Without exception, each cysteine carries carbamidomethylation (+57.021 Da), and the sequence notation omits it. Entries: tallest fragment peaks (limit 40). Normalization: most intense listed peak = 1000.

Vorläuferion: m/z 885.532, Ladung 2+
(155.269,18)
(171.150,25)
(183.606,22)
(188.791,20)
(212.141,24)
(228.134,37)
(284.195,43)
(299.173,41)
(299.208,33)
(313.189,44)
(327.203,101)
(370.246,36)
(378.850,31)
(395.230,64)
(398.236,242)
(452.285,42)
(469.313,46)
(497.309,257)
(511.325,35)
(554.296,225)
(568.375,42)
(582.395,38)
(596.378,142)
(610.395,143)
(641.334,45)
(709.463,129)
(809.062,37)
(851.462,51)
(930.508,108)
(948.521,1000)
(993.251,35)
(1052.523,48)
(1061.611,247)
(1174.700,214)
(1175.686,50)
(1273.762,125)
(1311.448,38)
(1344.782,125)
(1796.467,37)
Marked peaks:
| m/z | ion |
|---|---|
| 554.296 | y4 |
| 641.334 | y5 +S |
| 851.462 | y7 +PL |
| 948.521 | y8 +P |
| 1061.611 | y9 +L |
| 1174.700 | y10 +I |
| 1273.762 | y11 +V |
| 1344.782 | y12 +A |
| 313.189 | b4 |
| 497.309 | b6 +LA |
| 596.378 | b7 +V |
| 709.463 | b8 +I |
| 930.508 | y8-H2O |
| 171.150 | a2 |
| 469.313 | a6 |
| 228.134 | internal GGL |
| 284.195 | internal LAV |
| 299.173 | internal GGLA |
| 327.203 | internal VGGL |
| 395.230 | internal PPLS |
Sequences that fit:
1. VVGGLAVILPPLSPYFK 99%
Calculated monoisotopic mass: 1769.0491 Da | Cleavages seen: 9 of 16 | Organism: Homo sapiens | Observed mass: 1769.049 Da | Residues whose order the peaks leave open: V1-G4, P11-L12, P14-K17

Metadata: Biological source: Homo sapiens. Precursor fragmentation: HCD.